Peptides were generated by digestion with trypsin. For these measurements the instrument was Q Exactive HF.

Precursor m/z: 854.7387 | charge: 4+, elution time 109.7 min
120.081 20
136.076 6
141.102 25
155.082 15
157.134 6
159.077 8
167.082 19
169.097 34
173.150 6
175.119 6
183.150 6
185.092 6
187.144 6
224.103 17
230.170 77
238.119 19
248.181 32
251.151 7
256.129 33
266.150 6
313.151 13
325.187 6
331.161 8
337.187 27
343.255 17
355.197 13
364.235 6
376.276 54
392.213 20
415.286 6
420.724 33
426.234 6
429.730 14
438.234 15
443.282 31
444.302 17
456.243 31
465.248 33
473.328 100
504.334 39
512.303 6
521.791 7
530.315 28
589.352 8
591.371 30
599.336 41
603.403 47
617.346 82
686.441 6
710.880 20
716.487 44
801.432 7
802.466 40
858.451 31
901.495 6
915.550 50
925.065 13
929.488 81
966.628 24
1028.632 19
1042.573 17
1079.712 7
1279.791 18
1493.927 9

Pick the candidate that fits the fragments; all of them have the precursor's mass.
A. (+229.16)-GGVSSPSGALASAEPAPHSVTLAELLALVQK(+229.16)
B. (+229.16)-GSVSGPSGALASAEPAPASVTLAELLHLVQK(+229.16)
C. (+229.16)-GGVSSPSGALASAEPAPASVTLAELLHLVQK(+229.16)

Result: C, (+229.16)-GGVSSPSGALASAEPAPASVTLAELLHLVQK(+229.16). Compare the matched b and y ions: 11 for A, 13 for B and 15 for C.

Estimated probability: 99%
Matched peaks: PA-CO internal at 141.102 | AS internal at 159.077 | SP-H2O internal at 167.082 | PA internal at 169.097 | SP internal at 185.092 | intact tag at 230.170 | PAS-H2O internal at 238.119 | LH internal at 251.151 | PAS internal at 256.129 | PAP internal at 266.150 | PSGA internal at 313.151 | GVSS internal at 331.161 | PAPA internal at 337.187 | PASV internal at 355.197 | LLH internal at 364.235 | y(1) at 376.276 | a(3) at 415.286 | PSGAL internal at 426.234 | b(3) at 443.282 | PASVT internal at 456.243 | y(2) at 504.334 | b(4)-H2O at 512.303 | b(4) at 530.315 | a(5) at 589.352 | b(5)-H2O at 599.336 | y(3) at 603.403 | b(5) at 617.346 | y(4) at 716.487 | b(7) at 801.432 | b(8) at 858.451 | a(9) at 901.495 | y(15)-H2O^2 at 915.550 | b(9) at 929.488 | y(6) at 966.628 | b(10) at 1042.573 | y(7) at 1079.712 | y(9) at 1279.791 | y(11) at 1493.927